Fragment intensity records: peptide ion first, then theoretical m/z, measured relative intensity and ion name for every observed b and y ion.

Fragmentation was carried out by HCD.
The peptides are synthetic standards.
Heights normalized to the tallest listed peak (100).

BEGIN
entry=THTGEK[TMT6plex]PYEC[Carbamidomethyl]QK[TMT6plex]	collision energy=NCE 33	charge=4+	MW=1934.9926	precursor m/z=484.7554
idx	Ion m/z	INTENSITY	Annotation
1	239.114	38	b2
2	252.671	2	y2^2
3	263.616	1	b5^2
4	295.166	1	b6^3
5	327.517	6	b7^3
6	332.686	12	y3^2
7	340.162	7	b3
8	376.276	75	y1
9	397.183	1	b4
10	424.886	2	b9^3
11	442.245	100	b6^2
12	490.772	16	b7^2
13	504.334	45	y2
14	526.226	4	b5
15	527.265	4	y6^2
16	572.303	33	b8^2
17	636.825	37	b9^2
18	664.365	24	y3
19	716.840	5	b10^2
20	793.408	3	y4
21	883.484	3	b6
END

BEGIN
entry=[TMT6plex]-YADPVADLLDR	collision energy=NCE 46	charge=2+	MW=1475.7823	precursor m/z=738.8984
idx	Ion m/z	INTENSITY	Annotation
1	175.119	100	y1
2	290.146	9	y2
3	393.234	36	b1
4	403.230	6	y3
5	464.271	22	b2
6	516.314	57	y4
7	579.298	91	b3
8	631.341	4	y5
9	676.350	17	b4
10	702.378	3	y6
11	775.419	7	b5
12	801.446	2	y7
13	846.456	2	b6
14	898.499	38	y8
15	961.483	13	b7
END

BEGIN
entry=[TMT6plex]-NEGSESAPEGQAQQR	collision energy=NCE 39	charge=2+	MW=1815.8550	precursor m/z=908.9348
idx	Ion m/z	INTENSITY	Annotation
1	175.119	63	y1
2	303.178	17	y2
3	344.213	60	b1
4	473.256	57	b2
5	530.277	23	b3
6	617.309	30	b4
7	687.353	100	y6
8	746.352	60	b5
9	833.384	70	b6
10	904.421	97	b7
11	913.449	77	y8
12	984.486	33	y9
13	1071.518	43	y10
14	1130.516	20	b9
15	1315.596	17	b11
16	1344.614	53	y13
END

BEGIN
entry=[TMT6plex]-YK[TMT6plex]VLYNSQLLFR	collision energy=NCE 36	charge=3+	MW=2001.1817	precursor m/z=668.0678
idx	Ion m/z	INTENSITY	Annotation
1	175.119	70	y1
2	322.187	12	y2
3	375.749	41	b2^2
4	393.234	18	b1
5	425.284	71	b3^2
6	435.271	11	y3
7	481.826	75	b4^2
8	548.355	13	y4
9	563.357	41	b5^2
10	620.379	48	b6^2
11	663.895	35	b7^2
12	676.414	7	y5
13	727.924	100	b8^2
14	750.491	6	b2
15	763.446	24	y6
16	784.466	55	b9^2
17	805.485	27	y11^2
18	841.008	15	b10^2
19	849.560	4	b3
20	877.489	37	y7
21	914.542	16	b11^2
22	962.644	5	b4
23	1040.552	55	y8
24	1125.707	3	b5
25	1153.636	33	y9
26	1239.750	5	b6
27	1252.705	16	y10
28	1326.782	3	b7
29	1454.841	6	b8
END

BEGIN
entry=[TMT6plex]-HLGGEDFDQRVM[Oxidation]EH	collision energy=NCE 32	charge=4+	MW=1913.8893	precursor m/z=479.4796
idx	Ion m/z	INTENSITY	Annotation
1	156.077	44	y1
2	184.118	10	b1^2
3	240.660	6	b2^2
4	269.171	16	b3^2
5	285.119	4	y2
6	297.682	11	b4^2
7	362.203	15	b5^2
8	367.229	100	b1
9	408.195	41	y6^2
10	419.716	41	b6^2
11	432.155	2	y3
12	462.232	4	b10^3
13	465.709	3	y7^2
14	493.251	3	b7^2
15	495.255	2	b11^3
16	531.223	1	y4
17	537.335	6	b3
18	539.243	7	y8^2
19	544.266	2	b12^3
20	550.764	24	b8^2
21	594.356	6	b4
22	596.756	8	y9^2
23	661.278	3	y10^2
24	689.788	6	y11^2
25	692.844	1	b10^2
26	718.299	13	y12^2
27	723.399	4	b5
28	742.378	1	b11^2
29	815.383	1	y6
30	838.426	7	b6
31	930.410	1	y7
END

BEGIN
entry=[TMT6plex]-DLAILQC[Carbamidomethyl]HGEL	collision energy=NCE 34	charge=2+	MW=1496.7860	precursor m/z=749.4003
idx	Ion m/z	INTENSITY	Annotation
1	132.102	2	y1
2	345.197	29	b1
3	455.225	30	y4
4	458.281	20	b2
5	529.318	72	b3
6	590.821	18	b8^2
7	615.255	11	y5
8	619.332	37	b9^2
9	642.402	100	b4
10	683.853	39	b10^2
11	743.314	3	y6
12	755.486	59	b5
13	856.398	5	y7
14	883.545	50	b6
15	969.482	2	y8
16	1040.519	1	y9
17	1043.576	27	b7
18	1153.603	3	y10
END

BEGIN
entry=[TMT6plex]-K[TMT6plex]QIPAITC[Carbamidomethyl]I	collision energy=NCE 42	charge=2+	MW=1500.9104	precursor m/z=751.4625
idx	Ion m/z	INTENSITY	Annotation
1	132.102	1	y1
2	292.133	23	y2
3	393.180	5	y3
4	463.315	20	b4^2
5	498.834	100	b5^2
6	555.376	16	b6^2
7	587.428	28	b1
8	605.900	6	b7^2
9	674.354	2	y6
10	715.487	44	b2
11	828.571	27	b3
12	925.624	3	b4
13	996.661	14	b5
14	1109.745	3	b6
END

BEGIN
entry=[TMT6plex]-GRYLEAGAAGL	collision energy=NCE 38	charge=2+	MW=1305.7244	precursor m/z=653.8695
idx	Ion m/z	INTENSITY	Annotation
1	132.102	25	y1
2	189.123	46	y2
3	260.160	11	y3
4	287.192	1	b1
5	331.198	1	y4
6	424.745	33	b5^2
7	443.293	5	b2
8	459.256	1	y6
9	460.264	11	b6^2
10	488.774	59	b7^2
11	524.293	100	b8^2
12	559.811	60	b9^2
13	588.322	41	b10^2
14	606.356	2	b3
15	719.440	3	b4
16	848.483	12	b5
17	919.520	4	b6
18	976.541	15	b7
19	1047.578	17	b8
20	1118.616	5	b9
21	1175.637	4	b10
END